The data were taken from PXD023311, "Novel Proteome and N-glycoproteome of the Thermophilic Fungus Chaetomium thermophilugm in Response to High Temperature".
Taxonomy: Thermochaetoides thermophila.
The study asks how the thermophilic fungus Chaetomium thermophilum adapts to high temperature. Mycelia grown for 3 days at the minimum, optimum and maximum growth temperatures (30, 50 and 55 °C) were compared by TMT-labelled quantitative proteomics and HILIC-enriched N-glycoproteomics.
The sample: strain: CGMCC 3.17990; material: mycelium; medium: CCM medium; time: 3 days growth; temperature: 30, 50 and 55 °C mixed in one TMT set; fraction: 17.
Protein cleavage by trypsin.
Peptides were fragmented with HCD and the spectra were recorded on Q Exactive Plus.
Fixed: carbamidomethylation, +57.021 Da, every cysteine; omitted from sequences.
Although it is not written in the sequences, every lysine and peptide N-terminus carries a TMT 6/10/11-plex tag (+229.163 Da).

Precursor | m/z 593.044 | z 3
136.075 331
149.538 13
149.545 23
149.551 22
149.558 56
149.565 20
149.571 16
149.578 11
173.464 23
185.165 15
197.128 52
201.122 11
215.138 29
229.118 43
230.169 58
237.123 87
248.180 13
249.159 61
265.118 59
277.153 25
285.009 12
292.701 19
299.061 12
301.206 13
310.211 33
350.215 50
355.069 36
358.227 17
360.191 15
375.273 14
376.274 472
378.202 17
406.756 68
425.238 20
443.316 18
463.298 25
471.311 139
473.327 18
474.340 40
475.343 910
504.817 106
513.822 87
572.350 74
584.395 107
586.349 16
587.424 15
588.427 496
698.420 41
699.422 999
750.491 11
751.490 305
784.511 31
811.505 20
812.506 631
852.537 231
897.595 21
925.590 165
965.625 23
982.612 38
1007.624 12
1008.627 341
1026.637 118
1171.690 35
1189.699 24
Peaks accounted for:
mz,ion
699.422,b(5)
475.343,y(2)
812.506,b(6)
588.427,y(3)
376.274,y(1)
1008.627,b(8)-H2O
136.075,immonium Y
751.490,y(4)
852.537,y(5)
925.590,b(7)
471.311,b(3)
1026.637,b(8)
584.395,b(4)
237.123,internal TY-CO
249.159,internal YI-CO
265.118,internal TY
230.169,cleaved tag
197.128,internal LT-H2O
229.118,internal ID
1171.690,b(9)-H2O
784.511,a(6)
215.138,internal LT
277.153,internal YI
1189.699,b(9)
965.625,y(6)
897.595,a(7)
443.316,a(3)
358.227,b(2)
378.202,internal LTY
360.191,internal LTY-H2O
301.206,b(1)
201.122,internal ID-CO
Shortlist:
  AGLIDLLTYIVK (confidence 99%)
PTMs: only the fixed ones
Chemical formula: C79[13C]8H147N15[15N]2O21
Calculated monoisotopic mass: 1776.1167 Da
Species: Chaetomium thermophilum
Observed mass: 1776.110 Da
Stretches of unproven order: none